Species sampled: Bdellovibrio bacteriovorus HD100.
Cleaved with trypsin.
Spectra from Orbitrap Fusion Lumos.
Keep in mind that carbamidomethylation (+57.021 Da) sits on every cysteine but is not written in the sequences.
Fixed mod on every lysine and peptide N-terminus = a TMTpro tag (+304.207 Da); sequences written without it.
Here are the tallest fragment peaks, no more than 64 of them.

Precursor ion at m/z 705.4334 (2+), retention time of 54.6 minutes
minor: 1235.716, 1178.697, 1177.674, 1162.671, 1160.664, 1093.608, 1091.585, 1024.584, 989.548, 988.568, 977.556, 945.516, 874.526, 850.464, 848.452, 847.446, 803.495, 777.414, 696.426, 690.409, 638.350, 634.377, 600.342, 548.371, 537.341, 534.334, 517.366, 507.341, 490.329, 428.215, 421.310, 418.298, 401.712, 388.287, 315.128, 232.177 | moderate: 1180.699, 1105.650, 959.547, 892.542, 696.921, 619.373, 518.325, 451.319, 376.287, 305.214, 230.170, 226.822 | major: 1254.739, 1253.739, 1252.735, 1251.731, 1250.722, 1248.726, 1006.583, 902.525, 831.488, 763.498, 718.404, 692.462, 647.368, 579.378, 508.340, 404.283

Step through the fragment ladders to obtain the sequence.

Given a precursor m/z of 705.4334 and a charge of 2+, the neutral mass equals 1408.852 Da.

We read the y series from the C-terminus, starting from water plus a proton (19.018):
y1 451.319: +432.301 = K(+304.21)
y2 508.340: +57.021 = G
y3 579.378: +71.038 = A
y4 692.462: +113.084 = L/I
y5 763.498: +71.036 = A
y6 892.542: +129.044 = E
y7 1006.583: +114.041 = N
Interval from the last y ion to the full peptide (MH+): 403.28 = V with the terminal +304.21

b ions in order from the N-terminus, measured from a proton (1.007):
b1 404.283: +403.276 = V with the terminal +304.21
b2 518.325: +114.042 = N
b3 647.368: +129.043 = E
b4 718.404: +71.036 = A
b5 831.488: +113.084 = L/I
b6 902.525: +71.037 = A
b7 959.547: +57.022 = G
Spacing between the final b ion and MH+ minus water: 432.30 = K(+304.21)

VNEALAGK, calculated mass 1408.854 Da, is the peptide that was matched. The masses do not tell L from I, so that choice is not read from the ladders.

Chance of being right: 0.99
Peak identities: 451.319 [y1 +K] | 508.340 [y2 +G] | 579.378 [y3 +A] | 692.462 [y4 +L] | 763.498 [y5 +A] | 892.542 [y6 +E] | 1006.583 [y7 +N] | 404.283 [b1 +V] | 518.325 [b2 +N] | 647.368 [b3 +E] | 718.404 [b4 +A] | 831.488 [b5 +L] | 902.525 [b6 +A] | 959.547 [b7 +G] | 874.526 [y6-H2O] | 988.568 [y7-H2O] | 989.548 [y7-NH3] | 376.287 [a1] | 490.329 [a2] | 619.373 [a3] | 690.409 [a4] | 803.495 [a5] | 696.426 [prec-H2O++] | 696.921 [prec-NH3++] | 315.128 [int(NEA)] | 428.215 [int(NEAL)] | 305.214 [cleaved tag]